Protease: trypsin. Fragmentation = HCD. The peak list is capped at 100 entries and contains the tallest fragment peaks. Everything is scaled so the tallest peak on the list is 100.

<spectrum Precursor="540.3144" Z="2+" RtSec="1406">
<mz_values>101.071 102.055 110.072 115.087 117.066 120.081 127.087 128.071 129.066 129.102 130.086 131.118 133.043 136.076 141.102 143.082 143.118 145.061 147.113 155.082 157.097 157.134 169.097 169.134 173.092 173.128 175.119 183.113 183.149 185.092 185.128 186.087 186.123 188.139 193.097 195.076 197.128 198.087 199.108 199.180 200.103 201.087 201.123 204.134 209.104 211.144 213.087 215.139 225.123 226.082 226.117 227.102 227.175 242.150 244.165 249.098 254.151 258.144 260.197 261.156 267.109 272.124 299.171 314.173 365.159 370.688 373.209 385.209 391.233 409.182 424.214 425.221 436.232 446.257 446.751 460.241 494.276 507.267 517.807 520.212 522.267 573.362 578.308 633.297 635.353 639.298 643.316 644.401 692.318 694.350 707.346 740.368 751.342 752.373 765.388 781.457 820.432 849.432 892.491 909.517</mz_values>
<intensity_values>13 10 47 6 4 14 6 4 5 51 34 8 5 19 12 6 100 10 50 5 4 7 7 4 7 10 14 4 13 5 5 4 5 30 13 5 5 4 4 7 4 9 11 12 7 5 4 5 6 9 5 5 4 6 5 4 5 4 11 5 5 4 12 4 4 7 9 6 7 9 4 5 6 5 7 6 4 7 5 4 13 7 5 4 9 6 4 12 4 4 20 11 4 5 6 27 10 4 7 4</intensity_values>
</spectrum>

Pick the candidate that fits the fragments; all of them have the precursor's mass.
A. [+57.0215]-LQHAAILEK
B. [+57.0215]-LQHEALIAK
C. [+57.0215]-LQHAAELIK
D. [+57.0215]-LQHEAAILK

C - [+57.0215]-LQHAAELIK.

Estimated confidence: high, 85%
Peak labels: 147.113 -> y1; 260.197 -> y2; 573.362 -> y5; 644.401 -> y6; 781.457 -> y7; 391.233 -> y7 2+; 909.517 -> y8; 299.171 -> b2; 436.232 -> b3; 507.267 -> b4; 578.308 -> b5; 707.346 -> b6; 820.432 -> b7; 129.102 -> y1-H2O; 130.086 -> y1-NH3; 892.491 -> y8-NH3; 446.257 -> y8-H2O 2+; 446.751 -> y8-NH3 2+; 143.118 -> a1; 272.124 -> int(AAE); 314.173 -> int(AEL); 385.209 -> int(AAEL); 409.182 -> int(HAAE); 101.071 -> Imm-Q; 102.055 -> Imm-E; 110.072 -> Imm-H